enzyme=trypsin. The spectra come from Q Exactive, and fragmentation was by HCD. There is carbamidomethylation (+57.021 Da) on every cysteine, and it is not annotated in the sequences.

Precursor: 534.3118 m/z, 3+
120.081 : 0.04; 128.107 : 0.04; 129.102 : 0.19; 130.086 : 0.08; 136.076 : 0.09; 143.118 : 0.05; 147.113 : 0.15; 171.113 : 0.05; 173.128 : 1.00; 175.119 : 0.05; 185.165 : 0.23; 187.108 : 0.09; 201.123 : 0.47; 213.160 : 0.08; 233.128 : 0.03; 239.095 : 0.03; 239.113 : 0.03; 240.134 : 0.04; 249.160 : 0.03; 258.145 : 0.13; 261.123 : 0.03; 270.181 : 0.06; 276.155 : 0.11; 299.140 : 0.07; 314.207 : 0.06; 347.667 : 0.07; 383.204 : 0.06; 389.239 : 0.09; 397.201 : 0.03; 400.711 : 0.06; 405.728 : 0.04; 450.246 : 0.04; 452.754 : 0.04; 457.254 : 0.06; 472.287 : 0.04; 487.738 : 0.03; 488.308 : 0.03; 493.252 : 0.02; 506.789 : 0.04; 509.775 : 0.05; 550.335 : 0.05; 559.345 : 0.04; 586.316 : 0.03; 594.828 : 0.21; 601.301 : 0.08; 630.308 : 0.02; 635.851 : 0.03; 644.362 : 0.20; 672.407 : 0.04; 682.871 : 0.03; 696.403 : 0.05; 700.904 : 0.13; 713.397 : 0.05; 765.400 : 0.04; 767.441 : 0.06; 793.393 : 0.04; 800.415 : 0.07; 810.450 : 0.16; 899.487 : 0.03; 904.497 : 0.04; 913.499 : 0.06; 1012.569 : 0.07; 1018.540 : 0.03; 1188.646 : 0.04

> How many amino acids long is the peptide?
Peptide length = 15 residues.

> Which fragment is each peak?
173.128 a2
201.123 b2
185.165 int. VI-CO
594.828 y11++
644.362 y12++
129.102 y1-H2O
147.113 y1
258.145 y2-H2O
700.904 y13++
276.155 y2
389.239 y3
213.160 int. VI
130.086 y1-NH3
767.441 y7
270.181 int. IVG
314.207 b3
696.403 y6
143.118 int. GL-CO
171.113 int. GL
509.775 y9++
1188.646 y11
904.497 y8
559.345 y5
452.754 y8++
1018.540 y9
586.316 y11-NH3++
635.851 y12-NH3++
488.308 y4

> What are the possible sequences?
TVIVGLNHAHAVIEK - 99%

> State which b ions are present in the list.
b2 and b3.

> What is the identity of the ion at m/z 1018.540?
That peak, m/z 1018.540, is y9: the last 9 residues (NHAHAVIEK), charge 1+.

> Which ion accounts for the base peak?
Identity of m/z 173.128: a2 - the first 2 residues (TV), charge 1+, minus CO.